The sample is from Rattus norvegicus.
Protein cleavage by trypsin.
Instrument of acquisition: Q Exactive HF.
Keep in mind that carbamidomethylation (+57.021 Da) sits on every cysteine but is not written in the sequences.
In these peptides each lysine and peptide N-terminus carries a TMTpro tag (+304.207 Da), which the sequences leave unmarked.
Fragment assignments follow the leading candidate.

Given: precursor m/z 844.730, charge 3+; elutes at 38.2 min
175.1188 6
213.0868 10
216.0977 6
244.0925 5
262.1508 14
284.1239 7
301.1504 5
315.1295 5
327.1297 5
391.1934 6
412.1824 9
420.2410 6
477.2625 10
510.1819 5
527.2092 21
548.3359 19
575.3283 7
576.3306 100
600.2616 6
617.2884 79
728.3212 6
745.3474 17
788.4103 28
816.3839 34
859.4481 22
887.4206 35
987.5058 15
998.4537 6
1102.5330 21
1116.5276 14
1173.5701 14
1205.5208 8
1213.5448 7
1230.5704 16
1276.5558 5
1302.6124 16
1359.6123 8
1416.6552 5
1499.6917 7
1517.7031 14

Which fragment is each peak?
y1 +R 175.1188, y2 +S 262.1508, y3 +E 391.1934, y5 +PE 617.2884, y6 +Q 745.3474, y7 +A 816.3839, y8 +A 887.4206, y10 +TQ 1116.5276, y11 +N 1230.5704, y12 +E 1359.6123, b1 +D 420.2410, b2 +G 477.2625, b3 +V 576.3306, b5 +PD 788.4103, b6 +A 859.4481, b7 +Q 987.5058, b8 +D 1102.5330, b9 +A 1173.5701, b10 +E 1302.6124, b11 +N 1416.6552, b12 +T 1517.7031, y5-NH3 600.2616, y6-NH3 728.3212, y9-NH3 998.4537, y11-NH3 1213.5448, b12-H2O 1499.6917, a3 548.3359, int. PD 213.0868, int. NT 216.0977, int. QD 244.0925, int. PDA 284.1239, int. TQA 301.1504, int. DAQ 315.1295, int. PDAQ 412.1824, int. PDAQD 527.2092

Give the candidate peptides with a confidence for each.
1. DGVPDAQDAENTQAAQPEESR 0.99

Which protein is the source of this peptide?
ATP-binding cassette subfamily C member 4 (Abcc4, F1M3J4), residues 671 to 691.

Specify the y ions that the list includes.
y1, y2, y3, y5, y6, y7, y8, y10, y11 and y12.